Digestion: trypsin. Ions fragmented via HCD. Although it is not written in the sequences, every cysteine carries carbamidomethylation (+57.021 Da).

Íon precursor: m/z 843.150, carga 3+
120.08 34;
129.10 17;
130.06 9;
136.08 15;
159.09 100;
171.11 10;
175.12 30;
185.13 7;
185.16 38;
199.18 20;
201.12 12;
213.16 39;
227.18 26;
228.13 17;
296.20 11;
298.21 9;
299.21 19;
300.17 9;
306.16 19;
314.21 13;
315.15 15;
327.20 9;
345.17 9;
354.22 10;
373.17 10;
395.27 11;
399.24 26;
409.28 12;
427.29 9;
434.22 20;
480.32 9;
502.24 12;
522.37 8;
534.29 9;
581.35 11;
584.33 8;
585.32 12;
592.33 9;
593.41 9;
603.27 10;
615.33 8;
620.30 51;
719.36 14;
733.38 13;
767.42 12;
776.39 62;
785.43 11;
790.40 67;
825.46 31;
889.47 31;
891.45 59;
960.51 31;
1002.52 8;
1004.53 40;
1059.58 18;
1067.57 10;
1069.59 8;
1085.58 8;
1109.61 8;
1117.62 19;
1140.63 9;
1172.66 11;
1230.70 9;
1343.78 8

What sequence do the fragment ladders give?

Precursor m/z 843.150, charge 3+, neutral mass 2526.428 Da.

For the y series, read from the C-terminus and start from water plus a proton (19.018):
y1 175.12: +156.10 = R
y2 306.16: +131.04 = M
y3 434.22: +128.06 = Q
y4 620.30: +186.08 = W
y5 733.38: +113.08 = L/I
y6 790.40: +57.02 = G
y7 891.45: +101.05 = T
y8 1004.53: +113.08 = L/I
y9 1117.62: +113.09 = L/I
y10 1230.70: +113.08 = L/I
y11 1343.78: +113.08 = L/I
Last y ion to whole peptide (MH+): 1183.66 = an unresolved gap

We read the b series from the N-terminus, starting from a proton (1.007):
b2 213.16: +212.15 = a gap consistent with L/I + V
b3 399.24: +186.08 = W
b4 585.32: +186.08 = W
b6 785.43: +200.11 = a gap consistent with L/I + S, or T + V
b ion 1085.58: +300.15 = an unresolved gap

Given the precursor mass, the b ion at 1085.58 and the y ion at 1343.78 break bonds that are 99.08 apart: V

Together the steps give [212.15 Da]WW[200.11 Da][300.15 Da]VLLLLTGLWQMR, with each open stretch written as its mass. Any L could be I.

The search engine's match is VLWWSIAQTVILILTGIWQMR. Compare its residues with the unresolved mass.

Gap 212.15 -> VL (212.152)
Gap 200.11 -> SI (200.116)
Gap 300.15 -> AQT (300.143)
Peptide mass: 2526.418 Da (calculated).

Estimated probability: 99%
Interpreted peaks:
159.09 immonium W
790.40 y6
891.45 y7
620.30 y4
1004.53 y8
213.16 b2
185.16 a2
175.12 y1
227.18 int(IL)
399.24 b3
434.22 y3
199.18 int(IL-CO)
1117.62 y9
306.16 y2
315.15 int(WQ)
733.38 y5
314.21 int(TVI)
201.12 int(SI)
767.42 b6-H2O
585.32 b4
785.43 b6
296.20 int(TVI-H2O)
373.17 int(WW)
1067.57 b9-H2O
171.11 int(GI)
603.27 y4-NH3
427.29 int(TVIL)
300.17 int(LW)
1230.70 y10
345.17 int(WW-CO)
1085.58 b9
1343.78 y11
185.13 int(IA)